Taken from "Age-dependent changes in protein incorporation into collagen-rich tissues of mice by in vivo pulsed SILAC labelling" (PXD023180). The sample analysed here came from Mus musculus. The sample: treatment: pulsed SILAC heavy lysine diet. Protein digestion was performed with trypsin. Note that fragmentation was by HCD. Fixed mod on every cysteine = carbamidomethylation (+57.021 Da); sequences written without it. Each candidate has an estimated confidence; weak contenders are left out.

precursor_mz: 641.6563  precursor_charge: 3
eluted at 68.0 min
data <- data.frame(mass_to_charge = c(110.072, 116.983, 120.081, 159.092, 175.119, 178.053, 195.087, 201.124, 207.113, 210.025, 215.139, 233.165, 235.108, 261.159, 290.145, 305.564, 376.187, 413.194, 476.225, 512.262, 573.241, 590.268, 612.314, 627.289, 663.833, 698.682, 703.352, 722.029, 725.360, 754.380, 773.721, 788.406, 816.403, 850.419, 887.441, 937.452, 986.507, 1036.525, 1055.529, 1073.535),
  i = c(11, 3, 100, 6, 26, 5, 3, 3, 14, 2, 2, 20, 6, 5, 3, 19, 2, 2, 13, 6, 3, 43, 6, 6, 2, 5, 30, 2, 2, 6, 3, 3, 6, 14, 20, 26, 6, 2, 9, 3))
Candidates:
1. FLDVHGFAVSFLNWDR | near certain
Modified residues: none | Formula: C92H127N23O23 | Calculated mass: 1921.9475 Da | Explained intensity: 85% | Bond coverage: 12 of 15 | Protein's organism: Mus musculus | Order not fixed by the main ion series: F1-L2, V4-H5, G6-F7
Ions assigned:
110.072,immonium H
120.081,immonium F
159.092,immonium W
175.119,y1
195.087,int(HG)
207.113,int(SF-CO)
233.165,a2
235.108,int(SF)
261.159,b2
290.145,y2
376.187,b3
413.194,int(HGFA)
476.225,y3
573.241,y4-NH3
590.268,y4
612.314,b5
703.352,y5
788.406,a7
816.403,b7
850.419,y6
887.441,b8
937.452,y7
986.507,b9
1036.525,y8
1055.529,b10-H2O
1073.535,b10